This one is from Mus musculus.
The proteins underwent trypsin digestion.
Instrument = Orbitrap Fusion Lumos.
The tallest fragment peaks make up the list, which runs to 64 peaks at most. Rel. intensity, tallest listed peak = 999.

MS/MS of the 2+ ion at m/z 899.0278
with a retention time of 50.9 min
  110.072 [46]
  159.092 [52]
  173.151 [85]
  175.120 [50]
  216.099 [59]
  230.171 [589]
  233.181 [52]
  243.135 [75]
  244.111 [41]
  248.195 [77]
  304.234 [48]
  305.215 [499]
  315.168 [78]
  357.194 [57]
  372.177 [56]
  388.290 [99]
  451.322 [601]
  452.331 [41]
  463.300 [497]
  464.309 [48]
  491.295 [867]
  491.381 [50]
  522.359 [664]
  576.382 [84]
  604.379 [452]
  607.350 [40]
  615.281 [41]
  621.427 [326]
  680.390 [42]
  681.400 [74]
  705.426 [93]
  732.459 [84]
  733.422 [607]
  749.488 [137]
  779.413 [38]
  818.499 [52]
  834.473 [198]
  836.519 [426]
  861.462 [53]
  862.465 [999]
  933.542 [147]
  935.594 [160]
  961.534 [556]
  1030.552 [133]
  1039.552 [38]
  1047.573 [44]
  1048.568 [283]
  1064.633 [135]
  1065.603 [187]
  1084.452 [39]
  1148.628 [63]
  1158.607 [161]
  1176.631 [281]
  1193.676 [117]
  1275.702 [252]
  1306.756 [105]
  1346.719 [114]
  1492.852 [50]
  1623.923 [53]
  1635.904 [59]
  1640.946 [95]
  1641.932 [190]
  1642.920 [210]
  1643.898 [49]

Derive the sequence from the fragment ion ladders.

For precursor m/z 899.0278 and charge 2+: neutral mass 1796.041 Da.

y series (read from the C-terminus; start 19.018, water plus a proton):
y1 451.322: +432.304 = K(+304.21)
y2 522.359: +71.037 = A
y3 621.427: +99.068 = V
y4 749.488: +128.061 = Q
y5 836.519: +87.031 = S
y6 935.594: +99.075 = V
y7 1064.633: +129.039 = E
y8 1193.676: +129.043 = E
y9 1306.756: +113.080 = L/I
Beyond the last y ion, up to the whole peptide (MH+): 490.29 = W with the terminal +304.21

b fragments, read from the N-terminus, starting with one proton (1.007):
b1 491.295: +490.288 = W with the terminal +304.21
b2 604.379: +113.084 = L/I
b3 733.422: +129.043 = E
b4 862.465: +129.043 = E
b5 961.534: +99.069 = V
b6 1048.568: +87.034 = S
b7 1176.631: +128.063 = Q
b8 1275.702: +99.071 = V
From the final b ion to the whole peptide (MH+ minus water): 503.34 = tentatively A + K(+304.21), order unknown

Peptide: [TMTpro]-WLEEVSQVAK[TMTpro] | calculated mass: 1796.033 Da. The steps do not tell L from I, so the letters chosen there are not shown by the ladders.

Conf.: high
Ion assignments:
mz,ion
159.092,imm. W
216.099,SQ internal
243.135,LE internal
305.215,tag ion
315.168,VSQ internal
372.177,LEE internal
451.322,y(1)
463.300,a(1)
491.295,b(1)
522.359,y(2)
576.382,a(2)
604.379,b(2)
621.427,y(3)
705.426,a(3)
732.459,y(4)-NH3
733.422,b(3)
749.488,y(4)
834.473,a(4)
836.519,y(5)
862.465,b(4)
933.542,a(5)
935.594,y(6)
961.534,b(5)
1030.552,b(6)-H2O
1048.568,b(6)
1064.633,y(7)
1148.628,a(7)
1158.607,b(7)-H2O
1176.631,b(7)
1193.676,y(8)
1275.702,b(8)
1306.756,y(9)